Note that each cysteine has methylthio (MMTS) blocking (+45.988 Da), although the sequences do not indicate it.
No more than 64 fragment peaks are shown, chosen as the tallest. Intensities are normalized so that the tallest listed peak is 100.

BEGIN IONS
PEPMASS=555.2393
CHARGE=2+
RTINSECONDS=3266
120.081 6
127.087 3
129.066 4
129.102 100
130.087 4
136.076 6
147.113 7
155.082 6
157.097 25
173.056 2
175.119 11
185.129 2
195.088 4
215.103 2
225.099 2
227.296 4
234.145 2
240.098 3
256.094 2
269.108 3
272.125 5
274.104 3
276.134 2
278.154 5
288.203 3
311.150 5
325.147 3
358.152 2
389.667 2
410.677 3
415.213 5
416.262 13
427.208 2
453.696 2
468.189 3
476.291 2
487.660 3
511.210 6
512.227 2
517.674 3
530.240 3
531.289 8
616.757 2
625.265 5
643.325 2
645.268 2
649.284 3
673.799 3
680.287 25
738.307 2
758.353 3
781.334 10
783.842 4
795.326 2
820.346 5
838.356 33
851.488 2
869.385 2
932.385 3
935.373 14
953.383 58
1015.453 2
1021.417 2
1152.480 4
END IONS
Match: GVDGTCDQIR
Match confidence: firm
Next best: -
Modifications: only the fixed ones; Formula: C42H72N14O17S2; Monoisotopic mass: 1108.4641 Da; Intensity explained: 66%; Bond coverage: 8 of 9; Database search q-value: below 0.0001; Observed mass: 1108.464 Da; Order not fixed by the main ion series: G1-V2
Fragment ions: 175.119: y_1; 288.203: y_2; 416.262: y_3; 531.289: y_4; 680.287: y_5; 781.334: y_6; 838.356: y_7; 953.383: y_8; 157.097: b_2; 272.125: b_3; 820.346: y_7-H2O; 410.677: y_7-H2O 2+; 468.189: y_8-H2O 2+; 129.102: a_2; 173.056: DG internal; 215.103: VD internal; 256.094: DGT-H2O internal; 274.104: DGT internal

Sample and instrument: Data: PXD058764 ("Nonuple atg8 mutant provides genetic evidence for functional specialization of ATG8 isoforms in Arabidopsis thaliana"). Organism of origin: Arabidopsis thaliana. Conditions of this sample: strain: Col-0; material: seedlings, 7-day-old; extract: streptavidin pull-down of biotinylated proteins, on-bead trypsin digest. For digestion, trypsin was used. Which instrument and fragmentation? Orbitrap Exploris 480 and HCD.